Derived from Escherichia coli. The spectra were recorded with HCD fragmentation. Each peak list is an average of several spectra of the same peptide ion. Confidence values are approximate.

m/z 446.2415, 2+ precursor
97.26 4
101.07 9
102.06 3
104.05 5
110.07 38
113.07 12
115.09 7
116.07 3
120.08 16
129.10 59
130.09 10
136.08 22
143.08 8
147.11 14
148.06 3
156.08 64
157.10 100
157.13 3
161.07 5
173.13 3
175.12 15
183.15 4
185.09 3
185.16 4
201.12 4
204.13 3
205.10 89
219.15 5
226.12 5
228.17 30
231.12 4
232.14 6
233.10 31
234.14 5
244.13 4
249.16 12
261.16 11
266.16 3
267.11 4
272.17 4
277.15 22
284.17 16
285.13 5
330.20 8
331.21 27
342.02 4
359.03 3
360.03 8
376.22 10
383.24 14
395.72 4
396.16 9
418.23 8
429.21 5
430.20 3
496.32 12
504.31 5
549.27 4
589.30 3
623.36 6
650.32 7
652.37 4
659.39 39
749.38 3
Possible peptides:
1) TMYIVKH | confident, 99%
Bonds covered: 6 of 6
Order not fixed by the main ion series: none
Fragment matches:
- 205.10: a2
- 156.08: y1
- 659.39: y5
- 110.07: immonium H
- 233.10: b2
- 228.17: VK internal
- 277.15: YI internal
- 136.08: immonium Y
- 284.17: y2
- 383.24: y3
- 496.32: y4
- 249.16: YI-CO internal
- 376.22: YIV internal
- 396.16: b3
- 330.20: y5^2
- 104.05: immonium M
- 504.31: YIVK internal
- 395.72: y6^2
- 266.16: y2-H2O